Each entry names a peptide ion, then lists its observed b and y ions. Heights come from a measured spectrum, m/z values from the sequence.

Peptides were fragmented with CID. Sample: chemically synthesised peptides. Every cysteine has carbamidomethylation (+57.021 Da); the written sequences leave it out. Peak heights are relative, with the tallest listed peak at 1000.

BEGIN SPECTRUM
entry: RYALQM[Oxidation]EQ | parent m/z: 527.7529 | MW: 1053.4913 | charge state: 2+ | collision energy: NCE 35
Ion m/z | abundance | ion
276.119 | 130 | y2
320.172 | 160 | b2
390.197 | 70 | b6^2+
391.209 | 450 | b3
423.154 | 750 | y3
454.718 | 360 | b7^2+
504.293 | 910 | b4
551.213 | 450 | y4
632.352 | 1000 | b5
664.297 | 330 | y5
735.334 | 130 | y6
779.387 | 610 | b6
908.429 | 840 | b7
END SPECTRUM

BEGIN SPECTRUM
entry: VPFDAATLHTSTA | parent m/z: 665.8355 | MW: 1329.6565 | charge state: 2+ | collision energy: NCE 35
Ion m/z | abundance | ion
197.128 | 20 | b2
315.166 | 10 | y6^2+
344.197 | 30 | b3
379.182 | 40 | y4
401.209 | 20 | y8^2+
459.224 | 150 | b4
476.748 | 120 | b9^2+
494.241 | 40 | y10^2+
516.241 | 170 | y5
527.272 | 230 | b10^2+
530.261 | 120 | b5
567.775 | 110 | y11^2+
570.788 | 270 | b11^2+
601.298 | 130 | b6
616.301 | 1000 | y12^2+
621.312 | 880 | b12^2+
629.325 | 180 | y6
702.346 | 50 | b7
730.373 | 190 | y7
801.410 | 200 | y8
815.430 | 90 | b8
872.447 | 220 | y9
952.489 | 180 | b9
987.474 | 170 | y10
1053.536 | 70 | b10
1134.543 | 230 | y11
1140.568 | 70 | b11
1231.595 | 40 | y12
END SPECTRUM

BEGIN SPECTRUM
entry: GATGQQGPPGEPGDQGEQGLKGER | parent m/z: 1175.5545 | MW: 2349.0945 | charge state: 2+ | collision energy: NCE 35
Ion m/z | abundance | ion
361.183 | 40 | y3
489.278 | 40 | y4
543.252 | 10 | b6
600.274 | 20 | b7
602.362 | 20 | y5
659.383 | 70 | y6
685.837 | 50 | y13^2+
778.869 | 20 | y15^2+
787.442 | 120 | y7
827.395 | 20 | y16^2+
851.401 | 20 | b10
875.921 | 280 | y17^2+
904.432 | 120 | y18^2+
916.485 | 30 | y8
968.461 | 30 | y19^2+
973.506 | 100 | y9
980.443 | 270 | b11
1023.977 | 30 | b22^2+
1061.001 | 80 | y21^2+
1101.565 | 730 | y10
1111.525 | 120 | y22^2+
1134.517 | 20 | b13
1216.592 | 50 | y11
1249.544 | 330 | b14
1273.613 | 20 | y12
1370.666 | 1000 | y13
1377.603 | 20 | b15
1499.708 | 30 | y14
1556.730 | 50 | y15
1563.667 | 40 | b17
1653.783 | 70 | y16
1691.726 | 20 | b18
1750.835 | 120 | y17
1807.857 | 100 | y18
1861.831 | 20 | b20
1989.926 | 30 | b21
END SPECTRUM

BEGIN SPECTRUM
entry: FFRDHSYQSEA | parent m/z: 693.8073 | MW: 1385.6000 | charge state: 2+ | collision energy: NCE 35
Ion m/z | abundance | ion
219.098 | 10 | y2
295.144 | 20 | b2
306.130 | 60 | y3
434.188 | 50 | y4
451.245 | 70 | b3
477.217 | 60 | b7^2+
541.246 | 610 | b8^2+
566.272 | 160 | b4
584.762 | 300 | b9^2+
597.251 | 50 | y5
649.283 | 1000 | b10^2+
684.284 | 20 | y6
703.331 | 130 | b5
790.363 | 130 | b6
821.342 | 60 | y7
936.369 | 70 | y8
953.426 | 250 | b7
1081.485 | 160 | b8
1092.470 | 40 | y9
1168.517 | 20 | b9
END SPECTRUM